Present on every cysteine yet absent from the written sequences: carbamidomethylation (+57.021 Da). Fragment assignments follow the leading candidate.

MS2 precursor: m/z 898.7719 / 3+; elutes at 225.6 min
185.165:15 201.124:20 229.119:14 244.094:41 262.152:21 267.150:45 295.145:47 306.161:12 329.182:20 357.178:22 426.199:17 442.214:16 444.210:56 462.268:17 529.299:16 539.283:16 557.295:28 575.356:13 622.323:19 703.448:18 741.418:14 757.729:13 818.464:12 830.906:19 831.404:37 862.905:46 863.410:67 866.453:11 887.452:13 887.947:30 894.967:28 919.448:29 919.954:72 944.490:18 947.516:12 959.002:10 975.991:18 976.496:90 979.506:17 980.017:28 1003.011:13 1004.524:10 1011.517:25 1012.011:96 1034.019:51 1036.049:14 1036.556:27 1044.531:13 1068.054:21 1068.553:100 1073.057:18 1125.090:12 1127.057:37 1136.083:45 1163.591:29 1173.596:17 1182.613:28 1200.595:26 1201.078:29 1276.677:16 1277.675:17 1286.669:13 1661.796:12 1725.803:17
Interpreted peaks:
y10 1044.531
y11 +E 1173.596
y12 +L 1286.669
y16²⁺ 866.453
y17²⁺ +G 894.967
y18²⁺ +Y 976.496
y19²⁺ +D 1034.019
y20²⁺ +W 1127.057
y21²⁺ +F 1200.595
b2 +FF 295.145
b3 +F 442.214
b21-H2O²⁺ 1201.078
a2 267.150
internal GAD 244.094
Candidate: FFFWDYGNAFLLEAQRAGADVEK
Chance of being right: 90%
Theoretical neutral mass: 2693.2914 Da
Backbone bonds with an ion: 9 of 22
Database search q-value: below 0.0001
From protein: Urocanate hydratase (Uroc1, Q8VC12)
Species: Mus musculus
Precursor neutral mass: 2693.294 Da
Probable co-eluting peptide: SLQDIIAILGM[Oxidation]DELSEEDKLTVSR, 3+, precursor 897.80. Ions: b2 201.124, y2 262.152, b3 329.182, b4 444.210, y4 462.268, b5 557.295, y5 575.356, y6 703.448, b7 741.418, y8 947.516, y10 1163.591, y11 1276.677

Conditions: The sample material stems from Mus musculus. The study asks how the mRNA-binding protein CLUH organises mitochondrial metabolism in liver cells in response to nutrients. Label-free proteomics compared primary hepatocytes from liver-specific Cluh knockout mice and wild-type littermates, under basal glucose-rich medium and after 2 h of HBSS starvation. Sample details: material: primary hepatocytes; genotype: liver-specific Cluh knockout. Proteolytic enzyme: trypsin. Note that the data were acquired on Q Exactive with HCD fragmentation.